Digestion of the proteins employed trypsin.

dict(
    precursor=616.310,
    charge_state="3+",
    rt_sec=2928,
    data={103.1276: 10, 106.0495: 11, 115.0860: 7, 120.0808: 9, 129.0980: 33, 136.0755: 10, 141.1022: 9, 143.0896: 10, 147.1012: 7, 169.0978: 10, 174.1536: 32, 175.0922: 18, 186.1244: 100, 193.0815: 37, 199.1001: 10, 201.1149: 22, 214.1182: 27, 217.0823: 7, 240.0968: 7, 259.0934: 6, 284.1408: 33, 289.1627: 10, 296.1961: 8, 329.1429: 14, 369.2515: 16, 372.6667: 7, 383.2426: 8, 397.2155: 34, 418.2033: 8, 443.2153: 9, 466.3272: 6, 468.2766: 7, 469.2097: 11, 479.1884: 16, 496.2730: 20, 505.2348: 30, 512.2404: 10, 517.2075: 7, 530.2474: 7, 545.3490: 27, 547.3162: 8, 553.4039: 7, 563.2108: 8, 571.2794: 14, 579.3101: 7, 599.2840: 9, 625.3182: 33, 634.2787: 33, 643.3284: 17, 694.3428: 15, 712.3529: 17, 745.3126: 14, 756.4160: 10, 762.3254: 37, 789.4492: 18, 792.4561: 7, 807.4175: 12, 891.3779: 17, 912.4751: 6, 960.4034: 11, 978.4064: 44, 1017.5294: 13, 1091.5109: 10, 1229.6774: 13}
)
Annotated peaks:
- y2, 289.1627
- b3-H2O, 296.1961
- y6-H2O++, 372.6667
- y3, 418.2033
- LAEE internal, 443.2153
- b5-H2O, 496.2730
- y4, 505.2348
- b6-H2O, 625.3182
- y5, 634.2787
- b6, 643.3284
- y6-NH3, 745.3126
- b7, 756.4160
- y6, 762.3254
- y7, 891.3779
- y8-H2O, 960.4034
- y8, 978.4064
- y9, 1091.5109
Suggested sequence: LSLAEEILSEQESENR [90%]
Explained intensity: 30%
Measured neutral mass: 1845.908 Da
Stretches of unproven order: L1-E6, N15-R16